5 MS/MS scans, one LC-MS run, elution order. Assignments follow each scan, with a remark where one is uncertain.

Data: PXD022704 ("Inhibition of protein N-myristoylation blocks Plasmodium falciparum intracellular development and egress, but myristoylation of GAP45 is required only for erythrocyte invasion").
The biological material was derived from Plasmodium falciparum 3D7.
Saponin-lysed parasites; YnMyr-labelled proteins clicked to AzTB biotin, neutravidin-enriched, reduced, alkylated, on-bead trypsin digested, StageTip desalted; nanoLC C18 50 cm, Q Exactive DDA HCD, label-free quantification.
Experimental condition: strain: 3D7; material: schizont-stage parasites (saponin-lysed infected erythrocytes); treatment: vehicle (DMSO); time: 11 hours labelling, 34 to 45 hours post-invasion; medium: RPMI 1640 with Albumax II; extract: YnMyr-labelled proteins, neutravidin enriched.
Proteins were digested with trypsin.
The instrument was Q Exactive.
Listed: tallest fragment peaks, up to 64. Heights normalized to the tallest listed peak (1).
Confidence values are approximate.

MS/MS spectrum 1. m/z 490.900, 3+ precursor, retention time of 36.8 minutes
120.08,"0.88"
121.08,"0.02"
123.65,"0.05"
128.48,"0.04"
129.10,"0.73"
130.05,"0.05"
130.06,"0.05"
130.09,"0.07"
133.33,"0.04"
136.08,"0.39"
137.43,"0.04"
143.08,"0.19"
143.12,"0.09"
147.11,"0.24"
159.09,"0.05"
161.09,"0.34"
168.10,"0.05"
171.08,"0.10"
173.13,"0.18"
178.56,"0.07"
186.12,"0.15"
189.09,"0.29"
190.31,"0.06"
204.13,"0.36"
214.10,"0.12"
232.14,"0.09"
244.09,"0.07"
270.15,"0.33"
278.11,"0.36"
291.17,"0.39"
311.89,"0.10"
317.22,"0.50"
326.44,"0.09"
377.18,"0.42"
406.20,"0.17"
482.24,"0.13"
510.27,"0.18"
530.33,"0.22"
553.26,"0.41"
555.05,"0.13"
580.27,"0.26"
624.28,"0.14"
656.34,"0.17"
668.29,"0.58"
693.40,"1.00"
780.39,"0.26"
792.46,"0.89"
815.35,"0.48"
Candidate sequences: unidentified

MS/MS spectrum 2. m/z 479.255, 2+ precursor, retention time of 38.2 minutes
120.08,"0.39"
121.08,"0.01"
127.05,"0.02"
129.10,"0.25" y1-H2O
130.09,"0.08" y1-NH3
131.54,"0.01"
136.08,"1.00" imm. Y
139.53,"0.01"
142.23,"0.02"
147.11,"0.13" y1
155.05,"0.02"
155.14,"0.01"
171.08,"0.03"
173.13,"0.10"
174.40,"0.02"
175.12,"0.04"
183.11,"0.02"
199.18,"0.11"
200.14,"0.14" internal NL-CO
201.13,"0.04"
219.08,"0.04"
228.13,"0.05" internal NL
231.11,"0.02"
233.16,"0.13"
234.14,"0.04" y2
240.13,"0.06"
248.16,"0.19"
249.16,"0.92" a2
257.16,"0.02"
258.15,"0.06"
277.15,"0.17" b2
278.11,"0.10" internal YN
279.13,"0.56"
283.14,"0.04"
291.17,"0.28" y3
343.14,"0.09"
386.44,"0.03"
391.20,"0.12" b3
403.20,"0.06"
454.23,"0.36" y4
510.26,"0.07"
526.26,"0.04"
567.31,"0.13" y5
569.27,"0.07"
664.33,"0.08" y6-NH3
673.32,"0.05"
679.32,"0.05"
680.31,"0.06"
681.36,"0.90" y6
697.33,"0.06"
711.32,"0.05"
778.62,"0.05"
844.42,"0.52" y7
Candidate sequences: {"LYNLYGSK": "very strong, 99%"}
Formula: C45H68N10O13; Matched intensity: 67%; Taxon: Plasmodium falciparum

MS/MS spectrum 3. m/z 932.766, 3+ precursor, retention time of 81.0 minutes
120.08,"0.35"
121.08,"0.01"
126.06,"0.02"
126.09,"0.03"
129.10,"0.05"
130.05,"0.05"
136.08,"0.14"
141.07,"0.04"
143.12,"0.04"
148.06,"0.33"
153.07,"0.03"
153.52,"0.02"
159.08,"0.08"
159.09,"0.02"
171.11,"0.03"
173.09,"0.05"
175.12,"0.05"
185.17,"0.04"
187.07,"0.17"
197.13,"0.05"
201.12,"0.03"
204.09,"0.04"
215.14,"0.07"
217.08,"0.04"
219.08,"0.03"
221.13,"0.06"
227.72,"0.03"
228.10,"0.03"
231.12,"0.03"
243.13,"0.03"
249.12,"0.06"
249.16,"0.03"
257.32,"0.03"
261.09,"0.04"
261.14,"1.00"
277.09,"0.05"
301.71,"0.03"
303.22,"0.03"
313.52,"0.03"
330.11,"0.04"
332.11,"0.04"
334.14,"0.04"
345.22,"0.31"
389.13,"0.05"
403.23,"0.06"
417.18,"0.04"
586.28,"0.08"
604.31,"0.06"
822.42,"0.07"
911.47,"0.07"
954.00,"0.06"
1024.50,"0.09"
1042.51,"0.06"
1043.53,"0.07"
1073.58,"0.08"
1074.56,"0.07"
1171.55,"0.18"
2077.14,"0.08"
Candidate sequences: unidentified

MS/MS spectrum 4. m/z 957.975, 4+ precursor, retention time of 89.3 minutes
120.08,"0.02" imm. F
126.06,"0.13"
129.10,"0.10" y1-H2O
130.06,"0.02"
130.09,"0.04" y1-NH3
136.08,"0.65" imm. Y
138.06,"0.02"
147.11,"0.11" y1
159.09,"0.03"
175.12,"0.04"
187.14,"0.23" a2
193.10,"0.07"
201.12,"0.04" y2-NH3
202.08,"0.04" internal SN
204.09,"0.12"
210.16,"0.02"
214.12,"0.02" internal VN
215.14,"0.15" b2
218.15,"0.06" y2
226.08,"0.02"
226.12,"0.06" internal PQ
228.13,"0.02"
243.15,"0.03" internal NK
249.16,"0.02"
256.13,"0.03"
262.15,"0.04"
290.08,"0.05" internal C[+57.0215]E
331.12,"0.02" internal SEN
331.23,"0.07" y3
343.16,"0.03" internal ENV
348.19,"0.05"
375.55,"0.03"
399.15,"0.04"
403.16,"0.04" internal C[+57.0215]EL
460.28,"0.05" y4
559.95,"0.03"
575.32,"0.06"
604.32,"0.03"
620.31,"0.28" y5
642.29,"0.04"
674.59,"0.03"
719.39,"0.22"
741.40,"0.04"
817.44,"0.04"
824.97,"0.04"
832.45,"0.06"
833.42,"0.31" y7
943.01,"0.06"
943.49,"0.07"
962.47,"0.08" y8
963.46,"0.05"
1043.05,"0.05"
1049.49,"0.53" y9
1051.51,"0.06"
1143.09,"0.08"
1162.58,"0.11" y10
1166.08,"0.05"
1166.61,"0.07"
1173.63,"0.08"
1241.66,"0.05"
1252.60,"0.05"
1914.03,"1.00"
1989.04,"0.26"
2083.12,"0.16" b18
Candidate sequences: {"TLVNKYPQIDFQTANHLVSNYGYLSENVC[+57.0215]ELAK": "strong, 90%"}
Formula: C171H262N44O54S; Matched intensity: 51%; Taxon: Plasmodium falciparum

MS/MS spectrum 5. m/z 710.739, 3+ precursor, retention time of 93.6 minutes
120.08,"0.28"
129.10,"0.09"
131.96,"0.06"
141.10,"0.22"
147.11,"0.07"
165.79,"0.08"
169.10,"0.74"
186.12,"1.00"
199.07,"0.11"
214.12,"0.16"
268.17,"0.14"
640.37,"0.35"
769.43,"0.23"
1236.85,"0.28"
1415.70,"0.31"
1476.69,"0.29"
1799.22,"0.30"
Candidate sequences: none found